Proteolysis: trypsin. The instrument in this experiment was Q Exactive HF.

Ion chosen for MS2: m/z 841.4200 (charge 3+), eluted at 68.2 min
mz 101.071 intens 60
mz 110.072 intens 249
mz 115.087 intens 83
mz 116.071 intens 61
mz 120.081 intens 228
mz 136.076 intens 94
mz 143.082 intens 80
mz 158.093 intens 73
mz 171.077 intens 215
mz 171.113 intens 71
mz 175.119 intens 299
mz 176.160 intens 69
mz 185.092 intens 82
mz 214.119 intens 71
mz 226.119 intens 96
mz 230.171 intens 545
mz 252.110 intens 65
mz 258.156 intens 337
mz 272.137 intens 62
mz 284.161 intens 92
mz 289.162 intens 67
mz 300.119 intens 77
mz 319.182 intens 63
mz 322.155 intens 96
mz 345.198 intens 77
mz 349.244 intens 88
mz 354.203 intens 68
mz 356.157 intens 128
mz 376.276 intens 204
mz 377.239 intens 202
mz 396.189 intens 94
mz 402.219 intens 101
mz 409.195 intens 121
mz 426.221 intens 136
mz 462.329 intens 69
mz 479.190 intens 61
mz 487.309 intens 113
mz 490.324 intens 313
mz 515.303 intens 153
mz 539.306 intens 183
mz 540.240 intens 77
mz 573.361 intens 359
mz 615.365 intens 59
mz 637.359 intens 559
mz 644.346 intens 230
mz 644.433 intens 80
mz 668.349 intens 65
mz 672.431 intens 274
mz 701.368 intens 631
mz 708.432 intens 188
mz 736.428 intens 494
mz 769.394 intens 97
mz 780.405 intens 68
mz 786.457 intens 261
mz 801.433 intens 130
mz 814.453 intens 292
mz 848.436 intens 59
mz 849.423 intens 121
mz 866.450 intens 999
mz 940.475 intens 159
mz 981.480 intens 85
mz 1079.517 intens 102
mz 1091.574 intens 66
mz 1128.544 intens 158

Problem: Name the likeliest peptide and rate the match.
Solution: [TMT6plex]-FIM[Oxidation]VPSGNM[Oxidation]GVFDPTEIHNR 99%

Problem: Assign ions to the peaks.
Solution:
110.072 imm(H)
120.081 imm(F)
158.093 y1-NH3
175.119 y1
185.092 internal PS
230.171 cleaved tag
252.110 internal HN
272.137 y2-NH3
284.161 internal VPS
289.162 y2
349.244 a1
356.157 internal PSGN
377.239 b1
409.195 y3-NH3
426.221 y3
462.329 a2
490.324 b2
539.306 y4
573.361 b3-CH4SO
637.359 b3
668.349 y5
672.431 b4-CH4SO
708.432 a4
736.428 b4
769.394 y6
848.436 y7-H2O
849.423 y7-NH3
866.450 y7
981.480 y8
1091.574 b8
1128.544 y9